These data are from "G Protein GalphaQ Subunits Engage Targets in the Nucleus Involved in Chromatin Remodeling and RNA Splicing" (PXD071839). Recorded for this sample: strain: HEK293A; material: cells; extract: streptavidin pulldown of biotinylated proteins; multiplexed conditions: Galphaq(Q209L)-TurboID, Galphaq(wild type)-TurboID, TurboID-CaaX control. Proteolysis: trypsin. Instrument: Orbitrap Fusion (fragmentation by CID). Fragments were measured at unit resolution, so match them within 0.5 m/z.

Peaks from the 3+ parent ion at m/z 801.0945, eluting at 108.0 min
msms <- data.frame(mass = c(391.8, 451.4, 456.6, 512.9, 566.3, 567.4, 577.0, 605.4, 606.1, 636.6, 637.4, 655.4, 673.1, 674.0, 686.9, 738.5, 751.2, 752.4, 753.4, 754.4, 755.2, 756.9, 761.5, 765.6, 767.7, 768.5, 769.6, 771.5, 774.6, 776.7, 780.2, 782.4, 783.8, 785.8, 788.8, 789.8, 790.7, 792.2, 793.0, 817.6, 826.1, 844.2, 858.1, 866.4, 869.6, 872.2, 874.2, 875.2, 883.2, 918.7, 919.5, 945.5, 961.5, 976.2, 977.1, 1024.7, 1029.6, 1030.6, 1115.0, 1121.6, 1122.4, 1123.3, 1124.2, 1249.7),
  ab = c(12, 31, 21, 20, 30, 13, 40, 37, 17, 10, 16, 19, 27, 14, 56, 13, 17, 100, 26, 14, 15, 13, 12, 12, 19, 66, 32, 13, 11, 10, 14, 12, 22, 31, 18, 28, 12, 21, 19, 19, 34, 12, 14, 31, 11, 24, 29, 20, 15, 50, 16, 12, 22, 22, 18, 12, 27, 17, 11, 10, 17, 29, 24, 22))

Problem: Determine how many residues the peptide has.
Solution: Peptide length = 15 residues.

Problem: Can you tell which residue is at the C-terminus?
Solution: Lysine, i.e. K.

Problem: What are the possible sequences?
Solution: [TMTpro]-VLHQELQGYYDNADK[TMTpro]
Probability correct: 99%

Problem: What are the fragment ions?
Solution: b4²⁺ (391.8), y1 (451.4), b5²⁺ (456.6), b6²⁺ (512.9), y2 (566.3), y2 iso1 (567.4), b7²⁺ (577.0), b8²⁺ (605.4), b3-H2O (636.6), y3 (637.4), b9²⁺ (686.9), b4-NH3 (765.6), b10²⁺ (768.5), b4 (782.4), b11²⁺ (826.1), y5 (866.4), b12²⁺ (883.2), b13²⁺ (918.7), b14²⁺ (976.2), b6 (1024.7), y6 (1029.6), y6 iso1 (1030.6), y8 (1249.7)

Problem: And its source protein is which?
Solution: Angiomotin-like protein 1 (AMOTL1, Q8IY63), residues 454 to 468.

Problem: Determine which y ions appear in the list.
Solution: y1, y2, y3, y5, y6 and y8.

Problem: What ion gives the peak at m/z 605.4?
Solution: m/z 605.4 is labelled b8²⁺, which refers to the first 8 residues (VLHQELQG), charge 2+.

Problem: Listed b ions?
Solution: b4, b5, b6, b7, b8, b9, b10, b11, b12, b13 and b14.